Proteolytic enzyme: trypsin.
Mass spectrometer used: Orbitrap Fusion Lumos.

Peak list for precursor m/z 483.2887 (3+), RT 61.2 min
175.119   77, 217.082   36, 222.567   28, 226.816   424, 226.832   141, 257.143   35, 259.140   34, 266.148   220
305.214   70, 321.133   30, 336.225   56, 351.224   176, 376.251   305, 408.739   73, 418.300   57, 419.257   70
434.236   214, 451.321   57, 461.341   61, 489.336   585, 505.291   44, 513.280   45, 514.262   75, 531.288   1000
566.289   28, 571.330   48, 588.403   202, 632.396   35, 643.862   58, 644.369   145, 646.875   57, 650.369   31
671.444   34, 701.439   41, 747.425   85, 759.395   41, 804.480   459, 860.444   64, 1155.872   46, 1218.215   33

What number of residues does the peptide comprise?
Its length is 11 residues.

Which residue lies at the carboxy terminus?
Arginine (R)

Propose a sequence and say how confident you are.
- [+304.2071]-AIVTDIPGTTR	0.90

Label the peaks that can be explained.
175.119 y_1
434.236 y_4
531.288 y_5
266.148 y_5²⁺
644.369 y_6
759.395 y_7
860.444 y_8
376.251 b_1
489.336 b_2
588.403 b_3
804.480 b_5
259.140 y_2-NH3
513.280 y_5-H2O
514.262 y_5-NH3
257.143 y_5-H2O²⁺
671.444 b_4-H2O
461.341 a_2
217.082 internal-TD
305.214 whole tag